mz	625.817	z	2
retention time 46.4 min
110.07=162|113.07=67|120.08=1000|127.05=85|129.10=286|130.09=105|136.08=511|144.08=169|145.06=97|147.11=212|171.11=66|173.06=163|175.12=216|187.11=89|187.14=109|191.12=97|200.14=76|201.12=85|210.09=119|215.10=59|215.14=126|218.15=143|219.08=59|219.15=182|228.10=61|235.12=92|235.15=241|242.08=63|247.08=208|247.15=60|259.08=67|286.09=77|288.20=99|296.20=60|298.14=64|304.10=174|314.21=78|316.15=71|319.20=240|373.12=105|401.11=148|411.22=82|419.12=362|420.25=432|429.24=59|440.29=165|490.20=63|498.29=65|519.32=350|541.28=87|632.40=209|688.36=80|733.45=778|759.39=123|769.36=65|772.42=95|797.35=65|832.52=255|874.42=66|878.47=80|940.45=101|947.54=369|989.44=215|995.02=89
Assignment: N[+0.9840]GMDVTIVTTAK 98%
Molecular formula: C52H91N13O20S
Theoretical neutral mass: 1249.6224 Da
Cleavages seen: 10 of 11
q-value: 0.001
Neutral mass: 1249.619 Da
Labelled peaks: y7 = 733.45, y4 = 420.25, y9 = 947.54, b4 = 419.12, y5 = 519.32, y1-H2O = 129.10, y8 = 832.52, y3 = 319.20, y1 = 147.11, y6 = 632.40, int MD = 247.08, b3 = 304.10, b2 = 173.06, b4-H2O = 401.11, y2 = 218.15, int TI = 215.14, int TI-CO = 187.14, y1-NH3 = 130.09, a2 = 145.06, int DV-CO = 187.11, y2-NH3 = 201.12, int VTI = 314.21, b3-H2O = 286.09, y2-H2O = 200.14, int DVT = 316.15, int DVT-H2O = 298.14, int VTI-H2O = 296.20, int DVTI = 429.24, int DV = 215.10, int MD-CO = 219.08

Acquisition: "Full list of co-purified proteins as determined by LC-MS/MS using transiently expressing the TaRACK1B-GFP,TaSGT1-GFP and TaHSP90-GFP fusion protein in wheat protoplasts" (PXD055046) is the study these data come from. Origin (species): Triticum aestivum. Sample details: material: protoplasts; genotype: transient expression of TaSGT1-GFP; treatment: bait TaSGT1-GFP; time: 16 h after transfection; extract: immunoprecipitation eluate. The digest was prepared with trypsin. Note that fragmentation was by HCD.